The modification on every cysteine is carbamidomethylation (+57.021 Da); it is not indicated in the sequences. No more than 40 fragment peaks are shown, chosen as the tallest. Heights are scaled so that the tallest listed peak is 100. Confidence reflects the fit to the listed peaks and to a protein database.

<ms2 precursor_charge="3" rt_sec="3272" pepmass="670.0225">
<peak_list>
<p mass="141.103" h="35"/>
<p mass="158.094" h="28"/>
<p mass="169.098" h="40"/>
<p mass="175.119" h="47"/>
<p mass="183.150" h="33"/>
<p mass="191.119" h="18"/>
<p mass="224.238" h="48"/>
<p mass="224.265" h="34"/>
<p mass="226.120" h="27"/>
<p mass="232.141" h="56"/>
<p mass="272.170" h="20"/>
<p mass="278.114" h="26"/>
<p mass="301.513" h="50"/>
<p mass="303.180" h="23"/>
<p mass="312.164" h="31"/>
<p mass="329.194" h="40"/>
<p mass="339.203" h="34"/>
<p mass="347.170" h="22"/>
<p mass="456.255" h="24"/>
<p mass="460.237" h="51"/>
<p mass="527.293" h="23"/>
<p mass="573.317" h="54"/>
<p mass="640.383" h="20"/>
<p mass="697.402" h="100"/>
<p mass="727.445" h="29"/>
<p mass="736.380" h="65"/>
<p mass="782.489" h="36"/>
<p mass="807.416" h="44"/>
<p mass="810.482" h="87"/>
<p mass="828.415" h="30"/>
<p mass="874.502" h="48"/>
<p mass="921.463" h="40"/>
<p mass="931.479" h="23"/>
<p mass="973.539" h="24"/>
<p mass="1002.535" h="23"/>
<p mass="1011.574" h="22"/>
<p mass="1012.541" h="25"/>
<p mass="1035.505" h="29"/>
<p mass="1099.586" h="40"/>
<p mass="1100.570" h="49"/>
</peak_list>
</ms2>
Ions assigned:
175.119 → y1 +R
272.170 → y2 +P
329.194 → y3 +G
460.237 → y4 +M
573.317 → y5 +L
736.380 → y6 +Y
807.416 → y7 +A
921.463 → y8 +N
1035.505 → y9 +N
456.255 → b4
527.293 → b5 +A
640.383 → b6 +L
697.402 → b7 +G
810.482 → b8 +L
973.539 → b9 +Y
158.094 → y1-NH3
312.164 → y3-NH3
782.489 → a8
278.114 → internal YN
Proposed sequence: ARIDALGLYNNAYLMGPR (near certain, 99%)
Modifications: none
Mass error: +4.8 ppm
Intensity explained: 53%
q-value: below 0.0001
Observed mass: 2007.046 Da
Residues the ladder does not order: A1-D4

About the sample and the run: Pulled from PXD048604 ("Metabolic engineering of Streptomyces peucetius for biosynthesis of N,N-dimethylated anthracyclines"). Sample source (organism): Streptomyces peucetius subsp. caesius. Enzymatic digestion was performed using trypsin. Spectra were acquired by HCD fragmentation; the instrument was Q Exactive HF.